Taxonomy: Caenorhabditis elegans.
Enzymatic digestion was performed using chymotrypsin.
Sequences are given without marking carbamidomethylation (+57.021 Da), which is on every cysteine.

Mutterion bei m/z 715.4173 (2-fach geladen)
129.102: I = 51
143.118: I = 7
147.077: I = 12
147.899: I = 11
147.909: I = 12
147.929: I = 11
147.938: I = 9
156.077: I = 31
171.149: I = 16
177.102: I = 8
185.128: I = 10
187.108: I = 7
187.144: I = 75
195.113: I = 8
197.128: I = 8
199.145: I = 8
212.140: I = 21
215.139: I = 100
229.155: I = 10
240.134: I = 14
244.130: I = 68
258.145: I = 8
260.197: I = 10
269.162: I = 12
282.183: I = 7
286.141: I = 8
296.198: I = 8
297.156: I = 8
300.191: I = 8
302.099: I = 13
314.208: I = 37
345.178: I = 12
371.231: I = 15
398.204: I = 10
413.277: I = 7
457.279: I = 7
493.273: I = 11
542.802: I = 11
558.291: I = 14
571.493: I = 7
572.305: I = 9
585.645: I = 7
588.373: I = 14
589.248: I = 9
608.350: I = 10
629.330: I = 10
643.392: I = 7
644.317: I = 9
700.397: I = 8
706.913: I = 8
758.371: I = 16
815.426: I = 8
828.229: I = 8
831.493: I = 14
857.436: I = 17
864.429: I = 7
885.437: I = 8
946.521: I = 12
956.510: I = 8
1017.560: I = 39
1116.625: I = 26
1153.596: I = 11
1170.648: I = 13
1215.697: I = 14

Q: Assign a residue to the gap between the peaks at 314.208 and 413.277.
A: They sit 99.069 apart, and that matches valine (V) (residue mass 99.068).

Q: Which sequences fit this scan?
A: TLVVADKDKAEKL [99%]

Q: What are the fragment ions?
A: 260.197 (y2+ +KL), 588.373 (y5+ +KAE), 831.493 (y7+ +KD), 946.521 (y8+ +D), 1017.560 (y9+ +A), 1116.625 (y10+ +V), 1215.697 (y11+ +V), 608.350 (y11++), 215.139 (b2+ +TL), 314.208 (b3+ +V), 413.277 (b4+ +V), 1170.648 (b11+), 371.231 (y3-H2O+), 197.128 (b2-H2O+), 296.198 (b3-H2O+), 187.144 (a2+), 171.149 (internal VV-CO), 199.145 (internal VV), 240.134 (internal EK-H2O), 244.130 (internal DK), 258.145 (internal EK), 286.141 (internal VAD), 457.279 (internal KAEK)

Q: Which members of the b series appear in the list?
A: b2, b3, b4 and b11.

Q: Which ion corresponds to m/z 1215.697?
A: The peak at m/z 1215.697 is y11+: the last 11 residues (VVADKDKAEKL), charge 1+.

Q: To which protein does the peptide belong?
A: Large ribosomal subunit protein eL38 (rpl-38, O17570), residues 44 to 56.